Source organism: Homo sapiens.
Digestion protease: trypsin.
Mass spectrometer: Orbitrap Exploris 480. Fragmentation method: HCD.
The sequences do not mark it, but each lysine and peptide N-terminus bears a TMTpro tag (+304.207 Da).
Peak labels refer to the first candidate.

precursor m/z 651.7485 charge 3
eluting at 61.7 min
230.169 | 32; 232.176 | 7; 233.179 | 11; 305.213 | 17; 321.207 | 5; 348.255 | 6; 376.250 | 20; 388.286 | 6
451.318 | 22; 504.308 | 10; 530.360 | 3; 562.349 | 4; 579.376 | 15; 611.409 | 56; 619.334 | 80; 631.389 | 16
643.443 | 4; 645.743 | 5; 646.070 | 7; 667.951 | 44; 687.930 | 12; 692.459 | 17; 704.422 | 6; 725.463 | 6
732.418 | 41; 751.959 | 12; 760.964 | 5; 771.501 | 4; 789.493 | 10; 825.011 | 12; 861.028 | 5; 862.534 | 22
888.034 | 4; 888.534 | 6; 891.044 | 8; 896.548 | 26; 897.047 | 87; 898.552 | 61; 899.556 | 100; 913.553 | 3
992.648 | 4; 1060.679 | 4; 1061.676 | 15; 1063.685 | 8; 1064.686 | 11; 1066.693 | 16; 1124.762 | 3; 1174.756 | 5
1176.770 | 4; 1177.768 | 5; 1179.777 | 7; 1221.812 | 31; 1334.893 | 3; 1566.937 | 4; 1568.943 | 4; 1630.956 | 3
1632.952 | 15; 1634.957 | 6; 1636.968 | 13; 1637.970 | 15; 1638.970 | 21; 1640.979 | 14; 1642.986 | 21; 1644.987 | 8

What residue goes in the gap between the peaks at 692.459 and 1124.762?
The gap equals 432.303 and corresponds to lysine (K) with a TMTpro tag, which has a residue mass of 432.302.

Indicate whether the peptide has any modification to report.
No, none to report.

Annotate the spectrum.
451.318 y1 +K; 579.376 y2 +Q; 692.459 y3 +L; 1124.762 y4 +K; 1221.812 y5 +P; 611.409 y5^2+; 1334.893 y6 +I; 667.951 y6^2+; 725.463 y7^2+ +D; 789.493 y8^2+ +Q; 376.250 b1 +A; 504.308 b2 +Q; 619.334 b3 +D; 732.418 b4 +I; 631.389 b6^2+ +PK; 687.930 b7^2+ +L; 751.959 b8^2+ +Q; 562.349 y2-NH3; 348.255 a1; 704.422 a4; 645.743 precursor-H2O^3+; 646.070 precursor-NH3^3+; 643.443 internal IPK; 771.501 internal PKLQ; 305.213 intact tag

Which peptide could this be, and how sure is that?
AQDIPKLQK [0.99]